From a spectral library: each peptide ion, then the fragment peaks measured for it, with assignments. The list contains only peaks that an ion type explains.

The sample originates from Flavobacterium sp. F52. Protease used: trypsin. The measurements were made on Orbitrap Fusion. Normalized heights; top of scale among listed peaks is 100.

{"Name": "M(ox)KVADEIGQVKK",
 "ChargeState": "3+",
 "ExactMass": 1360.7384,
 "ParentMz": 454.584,
 "peakList": {"803.40": [4.9, "b7"],"690.31": [64.8, "b6"],"673.28": [3.6, "b6-NH3"],"672.44": [17.3, "y6"],"672.30": [8.0, "b6-H2O"],"626.31": [20.2, "b6-CH4SO"],"607.86": [3.6, "y11(2+)"],"561.27": [15.6, "b5"],"559.35": [100.0, "y5"],"544.31": [10.0, "y10(2+) isotope"],"544.24": [3.5, "b5-NH3"],"543.81": [8.4, "y10(2+)"],"543.26": [5.3, "b5-H2O"],"542.33": [5.1, "y5-NH3"],"534.81": [3.1, "y10-H2O(2+)"],"502.33": [3.3, "y4"],"494.28": [3.7, "y9(2+)"],"484.32": [3.9, "y4-H2O"],"458.75": [3.2, "y8(2+)"],"448.91": [13.8, "precursor-NH3(3+)"],"448.59": [3.6, "precursor-H2O(3+)"],"446.24": [6.5, "b4"],"433.26": [20.1, "precursor-CH4SO(3+)"],"401.24": [7.0, "y7(2+)"],"392.24": [7.0, "y7-H2O(2+)"],"374.27": [5.4, "y3"],"345.66": [7.7, "b6(2+)"],"336.72": [4.5, "y6(2+)"],"285.15": [3.2, "int GQV"],"280.18": [4.4, "y5(2+)"],"276.14": [5.6, "b2"]}}
How sure: almost certain

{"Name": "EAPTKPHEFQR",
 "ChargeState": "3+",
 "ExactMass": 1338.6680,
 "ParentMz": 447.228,
 "peakList": {"1042.54": [2.8, "y8"],"941.49": [3.4, "y7"],"813.40": [100.0, "y6"],"796.37": [4.2, "y6-NH3"],"743.38": [2.7, "b7-H2O"],"716.35": [16.0, "y5"],"579.29": [36.4, "y4"],"570.30": [27.9, "y9(2+)"],"521.77": [23.4, "y8(2+)"],"512.77": [10.0, "y8-H2O(2+)"],"471.25": [19.4, "y7(2+)"],"450.24": [17.5, "y3"],"441.22": [3.9, "precursor-H2O(3+)"],"407.20": [25.6, "y6(2+)"],"380.54": [23.1, "y9(3+)"],"358.68": [9.5, "y5(2+)"],"327.20": [3.0, "int PTK"],"303.18": [3.0, "y2"]}}
How sure: almost certain